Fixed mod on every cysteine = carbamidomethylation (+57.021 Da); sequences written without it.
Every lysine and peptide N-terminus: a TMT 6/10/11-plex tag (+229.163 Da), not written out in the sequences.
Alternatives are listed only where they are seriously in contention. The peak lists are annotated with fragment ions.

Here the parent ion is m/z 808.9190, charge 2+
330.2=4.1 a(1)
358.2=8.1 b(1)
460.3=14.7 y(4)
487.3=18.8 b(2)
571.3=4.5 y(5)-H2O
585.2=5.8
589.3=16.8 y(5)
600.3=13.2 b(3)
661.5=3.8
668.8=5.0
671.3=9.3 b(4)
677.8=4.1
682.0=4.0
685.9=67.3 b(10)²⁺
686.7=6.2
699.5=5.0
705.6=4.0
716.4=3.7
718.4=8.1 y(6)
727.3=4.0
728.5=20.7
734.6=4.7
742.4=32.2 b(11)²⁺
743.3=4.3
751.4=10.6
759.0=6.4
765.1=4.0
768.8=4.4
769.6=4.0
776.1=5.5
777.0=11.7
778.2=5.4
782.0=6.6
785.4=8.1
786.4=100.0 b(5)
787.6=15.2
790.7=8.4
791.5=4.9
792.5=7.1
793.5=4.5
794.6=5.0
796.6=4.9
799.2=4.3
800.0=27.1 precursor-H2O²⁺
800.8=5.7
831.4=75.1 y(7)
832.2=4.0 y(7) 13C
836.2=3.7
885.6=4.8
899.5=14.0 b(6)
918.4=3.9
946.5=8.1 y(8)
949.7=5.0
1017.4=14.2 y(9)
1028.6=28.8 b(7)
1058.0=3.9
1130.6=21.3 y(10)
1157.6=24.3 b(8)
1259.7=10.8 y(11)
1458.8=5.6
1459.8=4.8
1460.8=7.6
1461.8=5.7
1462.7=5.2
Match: QEIADIEEGRID (99%)
Modified residues: only the fixed ones | Elemental formula: C65[13C]4H114N17[15N]O26 | Calculated mass: 1615.8256 Da | Bond coverage: 10 of 11 | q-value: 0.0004 | Measured neutral mass: 1615.823 Da | Cleavage: one end was not made by the enzyme

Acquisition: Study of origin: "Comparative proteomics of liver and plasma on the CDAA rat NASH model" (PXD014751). Sample from Rattus norvegicus. The proteins had been digested by trypsin. The mass spectrometer used was Orbitrap Fusion Lumos, with CID as the fragmentation method. Fragments were measured at unit resolution, so match them within 0.5 m/z.